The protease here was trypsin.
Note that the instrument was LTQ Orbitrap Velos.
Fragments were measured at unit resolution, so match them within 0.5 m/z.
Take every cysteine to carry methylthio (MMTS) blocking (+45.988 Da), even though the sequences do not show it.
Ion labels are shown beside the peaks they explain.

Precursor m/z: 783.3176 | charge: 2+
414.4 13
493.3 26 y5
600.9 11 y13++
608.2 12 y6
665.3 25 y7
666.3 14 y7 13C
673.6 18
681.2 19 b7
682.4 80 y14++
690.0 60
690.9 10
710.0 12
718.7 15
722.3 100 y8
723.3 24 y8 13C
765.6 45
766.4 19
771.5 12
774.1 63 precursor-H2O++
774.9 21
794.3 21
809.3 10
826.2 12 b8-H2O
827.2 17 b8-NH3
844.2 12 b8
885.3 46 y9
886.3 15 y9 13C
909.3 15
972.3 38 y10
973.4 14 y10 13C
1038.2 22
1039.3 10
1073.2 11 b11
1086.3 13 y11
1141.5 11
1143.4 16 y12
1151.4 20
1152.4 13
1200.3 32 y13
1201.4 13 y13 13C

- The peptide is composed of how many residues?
  Residues: 16.

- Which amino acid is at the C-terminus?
  Arginine (R)

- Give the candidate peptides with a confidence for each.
  DSYGGNSYGGDGGFGR
Posterior probability: 99%

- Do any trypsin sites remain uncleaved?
  The peptide contains none.

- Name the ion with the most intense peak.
  You are looking at y8 at m/z 722.3, which corresponds to the last 8 residues (GGDGGFGR), charge 1+.

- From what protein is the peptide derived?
  RRM domain-containing protein (BEMITA_LOCUS11340, A0A9P0F8W3), residues 209 to 224.